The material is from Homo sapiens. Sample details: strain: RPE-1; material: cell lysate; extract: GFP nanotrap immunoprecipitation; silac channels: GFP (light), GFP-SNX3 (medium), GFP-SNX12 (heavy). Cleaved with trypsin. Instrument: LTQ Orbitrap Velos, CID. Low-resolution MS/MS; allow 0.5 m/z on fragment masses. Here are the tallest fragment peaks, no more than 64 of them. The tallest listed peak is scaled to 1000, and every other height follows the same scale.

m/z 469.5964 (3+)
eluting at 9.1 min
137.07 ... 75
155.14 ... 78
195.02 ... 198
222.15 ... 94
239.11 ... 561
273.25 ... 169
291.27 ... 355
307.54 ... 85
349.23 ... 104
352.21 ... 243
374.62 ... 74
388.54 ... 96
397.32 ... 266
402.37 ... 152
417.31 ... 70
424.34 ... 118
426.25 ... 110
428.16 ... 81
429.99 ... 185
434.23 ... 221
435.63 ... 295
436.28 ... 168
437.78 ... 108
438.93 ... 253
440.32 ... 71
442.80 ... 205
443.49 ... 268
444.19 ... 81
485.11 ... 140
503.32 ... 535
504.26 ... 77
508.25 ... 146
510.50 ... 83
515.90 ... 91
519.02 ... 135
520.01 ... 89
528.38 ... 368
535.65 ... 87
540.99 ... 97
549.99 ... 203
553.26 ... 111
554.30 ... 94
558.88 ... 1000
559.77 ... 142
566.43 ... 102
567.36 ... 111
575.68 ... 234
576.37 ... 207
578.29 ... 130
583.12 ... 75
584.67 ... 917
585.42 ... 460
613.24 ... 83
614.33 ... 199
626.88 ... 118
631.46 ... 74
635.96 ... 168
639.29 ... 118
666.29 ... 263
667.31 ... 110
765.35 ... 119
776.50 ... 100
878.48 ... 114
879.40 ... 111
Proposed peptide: THLSLSHQPDK(+8.01)K(+8.01) (high, 99%)
Modifications: a heavy SILAC label on K11 and a heavy SILAC label on K12; Calculated mass: 1405.7649 Da; Explained intensity: 42%; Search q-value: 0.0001; From protein: Monofunctional C1-tetrahydrofolate synthase, mitochondrial (MTHFD1L, Q6UB35); Position in protein: 910-921; Species: Homo sapiens; Measured neutral mass: 1405.767 Da; Residues the ladder does not order: T1-H2, S4-L5, P9-D10
Matched peaks: 137.07: y1-H2O, 155.14: y1, 239.11: b2, 273.25: y2-H2O, 291.27: y2, 352.21: b3, 428.16: y7++, 503.32: y4, 504.26: y4 iso1, 528.38: y9++, 558.88: b10++, 584.67: y10++, 614.33: y5-NH3, 626.88: b11++, 631.46: y5, 639.29: b6, 776.50: b7